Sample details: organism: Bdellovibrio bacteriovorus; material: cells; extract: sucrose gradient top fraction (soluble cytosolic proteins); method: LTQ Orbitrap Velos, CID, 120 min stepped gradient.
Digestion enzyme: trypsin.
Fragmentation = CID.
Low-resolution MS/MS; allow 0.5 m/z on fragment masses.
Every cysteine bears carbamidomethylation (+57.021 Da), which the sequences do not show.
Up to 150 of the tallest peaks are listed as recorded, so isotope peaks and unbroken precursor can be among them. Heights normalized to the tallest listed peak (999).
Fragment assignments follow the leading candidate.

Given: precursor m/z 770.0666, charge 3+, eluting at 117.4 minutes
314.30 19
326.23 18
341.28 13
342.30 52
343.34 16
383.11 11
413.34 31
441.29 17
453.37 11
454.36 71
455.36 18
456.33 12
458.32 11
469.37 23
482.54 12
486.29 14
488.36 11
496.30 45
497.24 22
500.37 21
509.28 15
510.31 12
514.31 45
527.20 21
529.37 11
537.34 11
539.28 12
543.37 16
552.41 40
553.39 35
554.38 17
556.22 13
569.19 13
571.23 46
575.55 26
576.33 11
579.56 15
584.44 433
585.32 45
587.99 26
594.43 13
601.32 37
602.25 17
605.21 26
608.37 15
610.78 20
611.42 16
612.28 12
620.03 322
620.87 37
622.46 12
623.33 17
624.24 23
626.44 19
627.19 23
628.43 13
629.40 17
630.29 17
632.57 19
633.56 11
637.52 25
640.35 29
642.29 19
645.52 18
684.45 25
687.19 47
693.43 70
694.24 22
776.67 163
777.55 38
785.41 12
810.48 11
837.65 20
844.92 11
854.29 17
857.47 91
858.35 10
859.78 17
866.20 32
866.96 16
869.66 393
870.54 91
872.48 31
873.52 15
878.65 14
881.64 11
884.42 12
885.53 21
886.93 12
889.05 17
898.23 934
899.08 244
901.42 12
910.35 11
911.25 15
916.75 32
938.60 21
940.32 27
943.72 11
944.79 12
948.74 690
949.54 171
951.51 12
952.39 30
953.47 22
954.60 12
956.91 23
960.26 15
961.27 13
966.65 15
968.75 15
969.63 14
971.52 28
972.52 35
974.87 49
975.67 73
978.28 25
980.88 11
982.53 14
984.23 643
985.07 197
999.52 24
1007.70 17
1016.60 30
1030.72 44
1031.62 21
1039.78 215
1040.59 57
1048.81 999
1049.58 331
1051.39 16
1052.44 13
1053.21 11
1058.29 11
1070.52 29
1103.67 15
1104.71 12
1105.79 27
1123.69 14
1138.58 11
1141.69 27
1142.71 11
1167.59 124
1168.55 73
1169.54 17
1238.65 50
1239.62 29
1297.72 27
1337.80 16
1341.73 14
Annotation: 342.30 is b3+; 413.34 is b4+; 454.36 is y4+; 455.36 is y4+ isotope; 496.30 is b5-H2O+; 514.31 is b5+; 584.44 is y10++; 601.32 is y5+; 602.25 is y5+ isotope; 620.03 is y11++ or b12++; 776.67 is y14++; 869.66 is y15++; 872.48 is b8+; 873.52 is b8+ isotope; 885.53 is y7+; 898.23 is y16++; 948.74 is y17++; 971.52 is b9+; 984.23 is y18++; 999.52 is y8+; 1039.78 is y19-H2O++; 1048.81 is y19++; 1141.69 is b11+; 1142.71 is b11+ isotope; 1167.59 is y10+; 1168.55 is y10+ isotope
Assignment: VLEATGWDVVAPANFHM[Oxidation]PPLK
Posterior probability: 0.99
Monoisotopic mass: 2307.1722 Da
Precursor error: +2.5 ppm
Intensity explained: 61%
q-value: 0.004
Protein: PA14 domain-containing protein (Bd3184, Q6MIH4)
Protein positions: 275-295
Species: Bdellovibrio bacteriovorus
Residues the ladder does not order: V1-L2, V10-A11, P12-A13, F15-H16, P18-K21